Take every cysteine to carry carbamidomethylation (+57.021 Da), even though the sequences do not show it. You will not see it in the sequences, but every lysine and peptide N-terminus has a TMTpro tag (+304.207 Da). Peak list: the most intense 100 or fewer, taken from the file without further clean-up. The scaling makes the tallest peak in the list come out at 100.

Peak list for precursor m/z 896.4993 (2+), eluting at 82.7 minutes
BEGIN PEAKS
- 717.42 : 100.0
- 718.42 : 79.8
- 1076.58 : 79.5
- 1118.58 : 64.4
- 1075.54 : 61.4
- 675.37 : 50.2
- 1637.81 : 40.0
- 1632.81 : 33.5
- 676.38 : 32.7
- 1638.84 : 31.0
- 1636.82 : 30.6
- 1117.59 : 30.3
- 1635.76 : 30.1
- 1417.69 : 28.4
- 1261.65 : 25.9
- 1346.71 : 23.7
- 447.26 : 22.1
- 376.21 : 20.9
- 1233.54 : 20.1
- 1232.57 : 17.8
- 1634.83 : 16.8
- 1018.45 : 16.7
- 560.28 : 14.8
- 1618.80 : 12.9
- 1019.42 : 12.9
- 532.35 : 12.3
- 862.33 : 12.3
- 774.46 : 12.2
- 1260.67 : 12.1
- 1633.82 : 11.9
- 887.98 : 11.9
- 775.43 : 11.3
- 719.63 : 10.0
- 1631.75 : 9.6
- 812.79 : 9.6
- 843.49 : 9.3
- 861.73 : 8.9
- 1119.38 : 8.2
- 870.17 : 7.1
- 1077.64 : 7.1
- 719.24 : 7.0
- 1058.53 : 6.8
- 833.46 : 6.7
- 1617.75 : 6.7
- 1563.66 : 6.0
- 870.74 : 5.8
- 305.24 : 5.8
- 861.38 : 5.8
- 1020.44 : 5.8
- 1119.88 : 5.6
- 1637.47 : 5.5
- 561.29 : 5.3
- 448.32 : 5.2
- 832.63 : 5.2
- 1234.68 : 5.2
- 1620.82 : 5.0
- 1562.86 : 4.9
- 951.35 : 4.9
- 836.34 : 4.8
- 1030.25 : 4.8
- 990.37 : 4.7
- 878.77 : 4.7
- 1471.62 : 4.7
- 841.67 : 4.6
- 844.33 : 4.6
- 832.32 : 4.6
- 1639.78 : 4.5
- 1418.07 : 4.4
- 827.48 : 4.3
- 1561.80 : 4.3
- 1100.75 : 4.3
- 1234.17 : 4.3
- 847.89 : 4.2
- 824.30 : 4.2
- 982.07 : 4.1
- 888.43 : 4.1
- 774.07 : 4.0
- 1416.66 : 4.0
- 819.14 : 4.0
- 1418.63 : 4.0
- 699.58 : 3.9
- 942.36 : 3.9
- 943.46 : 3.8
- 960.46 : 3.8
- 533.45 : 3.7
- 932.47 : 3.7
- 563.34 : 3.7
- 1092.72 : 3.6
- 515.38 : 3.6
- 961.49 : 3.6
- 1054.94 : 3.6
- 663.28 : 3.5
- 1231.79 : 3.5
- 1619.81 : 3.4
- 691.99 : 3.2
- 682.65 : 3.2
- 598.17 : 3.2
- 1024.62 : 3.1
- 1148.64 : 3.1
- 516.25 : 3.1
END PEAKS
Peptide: AALDVSVDGQPLFR, almost certain
Modified residues: only the fixed ones | Formula: C74[13C]7H131N19[15N]2O24 | Cleavages seen: 10 of 13 | Taxon: Streptomyces formicae
Fragment ions:
mz,ion
717.42,y6
832.32,y7 +D
1018.45,y9 +SV
1117.59,y10 +V
1232.57,y11 +D
1416.66,y13 +AL
376.21,b1 +A
447.26,b2 +A
560.28,b3 +L
675.37,b4 +D
774.46,b5 +V
861.38,b6 +S
960.46,b7 +V
1075.54,b8 +D
1260.67,b10 +GQ
1617.75,b13 +PLF
843.49,b6-18
833.46,a6
532.35,a3 or y4
448.32,b2 isotope
561.29,b3 isotope
844.33,b6-18 isotope
1019.42,y9 isotope

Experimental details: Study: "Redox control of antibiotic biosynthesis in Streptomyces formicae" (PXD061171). The sample was taken from Streptomyces formicae. The sample: material: whole-cell biomass; medium: SFM agar; time: 5 days growth. enzyme=trypsin. MS/MS on Orbitrap Eclipse, fragmentation by CID. The fragment scans are low resolution (about ±0.5 m/z).